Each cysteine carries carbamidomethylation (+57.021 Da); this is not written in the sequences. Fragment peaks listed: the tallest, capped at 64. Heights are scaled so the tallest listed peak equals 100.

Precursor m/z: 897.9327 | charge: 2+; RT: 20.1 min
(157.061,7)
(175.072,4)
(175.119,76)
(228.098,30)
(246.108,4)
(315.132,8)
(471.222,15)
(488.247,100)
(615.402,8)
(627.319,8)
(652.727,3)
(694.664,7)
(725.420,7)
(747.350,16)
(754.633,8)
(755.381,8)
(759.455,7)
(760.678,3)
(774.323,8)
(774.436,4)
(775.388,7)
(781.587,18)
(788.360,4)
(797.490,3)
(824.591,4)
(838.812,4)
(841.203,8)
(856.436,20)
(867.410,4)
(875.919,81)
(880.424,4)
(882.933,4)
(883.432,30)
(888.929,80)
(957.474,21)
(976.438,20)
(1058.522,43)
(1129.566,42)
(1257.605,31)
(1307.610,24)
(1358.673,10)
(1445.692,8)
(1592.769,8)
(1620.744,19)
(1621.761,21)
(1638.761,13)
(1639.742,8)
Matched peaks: {"y1 +R": 175.12, "y4 +PSE": 488.25, "y14²⁺": 775.39, "b2 +SS": 175.07, "b3 +A": 246.11, "b13": 1307.61, "b16 +PSE": 1620.74, "y4-NH3": 471.22, "y5-NH3": 627.32, "y6-NH3": 755.38, "y7-NH3": 856.44, "y8-NH3": 957.47, "y9-NH3": 1058.52, "y10-NH3": 1129.57, "y11-NH3": 1257.61, "y12-NH3": 1358.67, "y13-NH3": 1445.69, "b2-H2O": 157.06, "b3-H2O": 228.10, "b4-H2O": 315.13, "prec-H2O²⁺": 888.93}
Proposed sequence: SSASSTQATTTQRPSER [90%]
Elemental formula: C69H119N25O31
Theoretical neutral mass: 1793.8504 Da
Precursor error: +0.3 ppm
Explained intensity: 65%
Cleavages seen: 4 of 16
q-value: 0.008
Measured neutral mass: 1793.851 Da

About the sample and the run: Organism of origin: Arabidopsis thaliana. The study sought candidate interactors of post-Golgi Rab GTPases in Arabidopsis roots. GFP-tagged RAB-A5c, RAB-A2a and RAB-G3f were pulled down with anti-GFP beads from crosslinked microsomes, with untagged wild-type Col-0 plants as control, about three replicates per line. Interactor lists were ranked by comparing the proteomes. Conditions of this sample: strain: Col-0; material: roots; treatment: naphthyl acetic acid; dose: 5 µM; time: 3 days after treatment (17 days growth); medium: 0.3x Murashige and Skoog, 1% sucrose, liquid; extract: anti-GFP co-immunoprecipitation of crosslinked microsomes. Enzymatic digestion was performed using trypsin. Source instrument: Q Exactive.